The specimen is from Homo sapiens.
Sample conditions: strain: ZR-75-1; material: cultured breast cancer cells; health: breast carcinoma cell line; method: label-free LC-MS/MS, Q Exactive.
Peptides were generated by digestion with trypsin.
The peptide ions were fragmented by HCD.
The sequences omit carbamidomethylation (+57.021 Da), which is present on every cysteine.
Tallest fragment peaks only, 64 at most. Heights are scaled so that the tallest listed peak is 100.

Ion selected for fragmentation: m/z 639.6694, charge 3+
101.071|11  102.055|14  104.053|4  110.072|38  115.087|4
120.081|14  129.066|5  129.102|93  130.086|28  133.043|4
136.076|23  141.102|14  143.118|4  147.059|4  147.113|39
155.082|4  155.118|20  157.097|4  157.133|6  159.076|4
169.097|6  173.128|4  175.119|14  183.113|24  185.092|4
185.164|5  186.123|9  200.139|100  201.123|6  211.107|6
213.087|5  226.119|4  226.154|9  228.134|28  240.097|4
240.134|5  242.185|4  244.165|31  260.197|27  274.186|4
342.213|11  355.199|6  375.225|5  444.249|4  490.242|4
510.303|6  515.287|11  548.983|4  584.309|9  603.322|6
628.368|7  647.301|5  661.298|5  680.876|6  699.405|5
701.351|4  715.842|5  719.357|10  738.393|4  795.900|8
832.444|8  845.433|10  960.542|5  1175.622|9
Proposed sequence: NIVDDGKSQKLTQDDIK
Confidence in the match: 99%
Modified residues: none; Monoisotopic mass: 1915.9851 Da; Precursor error: +0.7 ppm; From protein: tRNA (adenine(58)-N(1))-methyltransferase non-catalytic subunit TRM6 (TRMT6, Q9UJA5); Protein's organism: Homo sapiens; Order taken from the database: N1-I2, G6-K7, S8-Q9, T12-Q13
Explained peaks: 101.071 imm. Q, 129.102 y1-H2O, 130.086 y1-NH3, 147.113 y1, 200.139 a2, 211.107 b2-NH3, 228.134 b2, 242.185 y2-H2O, 260.197 y2, 375.225 y3, 490.242 y4, 680.876 y12(2+), 701.351 y6-H2O, 719.357 y6, 738.393 y13(2+), 795.900 y14(2+), 832.444 y7, 845.433 y15(2+), 960.542 y8, 1175.622 y10